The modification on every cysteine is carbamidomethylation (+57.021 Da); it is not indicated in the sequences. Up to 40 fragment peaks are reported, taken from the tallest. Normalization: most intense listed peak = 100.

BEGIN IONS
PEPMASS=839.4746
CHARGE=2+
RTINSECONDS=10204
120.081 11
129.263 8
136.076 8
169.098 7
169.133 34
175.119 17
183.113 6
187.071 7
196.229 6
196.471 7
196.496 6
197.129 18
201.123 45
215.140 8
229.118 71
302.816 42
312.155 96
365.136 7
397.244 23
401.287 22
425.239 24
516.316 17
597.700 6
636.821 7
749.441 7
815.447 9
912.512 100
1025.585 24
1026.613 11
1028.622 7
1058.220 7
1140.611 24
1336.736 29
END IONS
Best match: VEIPVDIPAIDDLLR
Est. probability: 99%
Molecular formula: C76H128N18O24
Monoisotopic mass: 1676.9349 Da
Explained intensity: 75%
Backbone bonds with an ion: 9 of 14
Order not fixed by the main ion series: V1-E2, P4-V5, A9-D11
Assigned peaks: 912.512 is y8, 312.155 is PVD internal, 229.118 is b2, 201.123 is a2, 169.133 is PV-28 internal, 1336.736 is y12, 1025.585 is y9, 425.239 is IPVD internal, 1140.611 is y10, 401.287 is y3, 197.129 is PV internal, 516.316 is y4, 175.119 is y1, 815.447 is y7, 169.098 is PA internal

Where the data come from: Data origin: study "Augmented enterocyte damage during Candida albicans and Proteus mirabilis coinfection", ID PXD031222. Species in the dataset: Candida albicans and Proteus mirabilis HI4320. Recorded for this sample: strain: HI4320; medium: KBM cell culture medium; treatment: none (unconditioned medium); time: 5 h. The digestion used trypsin. Instrument | Q Exactive HF.